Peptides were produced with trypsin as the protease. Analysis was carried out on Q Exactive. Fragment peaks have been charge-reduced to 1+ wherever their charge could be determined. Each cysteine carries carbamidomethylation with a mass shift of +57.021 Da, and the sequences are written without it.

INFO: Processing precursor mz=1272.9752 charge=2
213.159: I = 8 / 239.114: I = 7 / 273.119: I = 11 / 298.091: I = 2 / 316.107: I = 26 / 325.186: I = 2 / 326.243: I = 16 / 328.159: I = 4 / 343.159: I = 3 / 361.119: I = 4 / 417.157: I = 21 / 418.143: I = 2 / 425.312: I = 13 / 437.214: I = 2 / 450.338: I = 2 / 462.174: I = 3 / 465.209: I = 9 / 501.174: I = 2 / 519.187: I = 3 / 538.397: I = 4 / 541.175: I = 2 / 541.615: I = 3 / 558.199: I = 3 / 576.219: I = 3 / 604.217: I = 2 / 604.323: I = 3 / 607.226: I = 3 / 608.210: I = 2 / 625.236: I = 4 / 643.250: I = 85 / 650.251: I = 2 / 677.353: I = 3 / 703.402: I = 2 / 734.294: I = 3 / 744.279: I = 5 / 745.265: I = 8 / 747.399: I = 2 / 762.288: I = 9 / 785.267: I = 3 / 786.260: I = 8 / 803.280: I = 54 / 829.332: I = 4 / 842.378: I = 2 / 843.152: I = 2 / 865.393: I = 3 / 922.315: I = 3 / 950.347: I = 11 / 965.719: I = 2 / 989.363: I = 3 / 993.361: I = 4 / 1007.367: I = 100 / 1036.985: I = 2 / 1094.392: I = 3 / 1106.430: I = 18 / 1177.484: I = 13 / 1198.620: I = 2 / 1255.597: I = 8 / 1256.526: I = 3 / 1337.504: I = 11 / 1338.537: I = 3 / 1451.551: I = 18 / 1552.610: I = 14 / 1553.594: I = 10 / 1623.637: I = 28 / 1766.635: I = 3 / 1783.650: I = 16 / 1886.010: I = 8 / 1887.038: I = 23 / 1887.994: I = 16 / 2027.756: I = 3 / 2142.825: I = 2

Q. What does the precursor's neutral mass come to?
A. Multiplying (m/z − 1.00728) by 2 gives a neutral mass of 2543.936 Da.

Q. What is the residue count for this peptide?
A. The peptide has 22 residues.

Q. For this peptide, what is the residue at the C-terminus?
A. Cysteine (C).

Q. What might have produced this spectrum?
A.
1) SANMDGWCATNCAVGFCPETHC - almost certain

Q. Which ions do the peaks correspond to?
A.
int. TH 239.114
b3 273.119
y2 316.107
int. NMD 361.119
y3 417.157
int. PETH 465.209
b5-18 501.174
b5 519.187
b6-18 558.199
y5-18 625.236
y5 643.250
a7 734.294
b7-18 744.279
b7-17 745.265
b7 762.288
y6-18 785.267
y6 803.280
b8 922.315
y7 950.347
y8-18 989.363
b9 993.361
y8 1007.367
b10 1094.392
y9 1106.430
y10 1177.484
y11 1337.504
y12 1451.551
y13 1552.610
y14 1623.637
y15-17 1766.635
y15 1783.650

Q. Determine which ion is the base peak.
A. The peak at m/z 1007.367 comes from y8, that is, the last 8 residues (GFCPETHC), charge 1+.

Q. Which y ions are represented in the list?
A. y2, y3, y5, y6, y7, y8, y9, y10, y11, y12, y13, y14 and y15.

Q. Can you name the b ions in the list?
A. b3, b5, b7, b8, b9 and b10.

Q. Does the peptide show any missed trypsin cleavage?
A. Zero.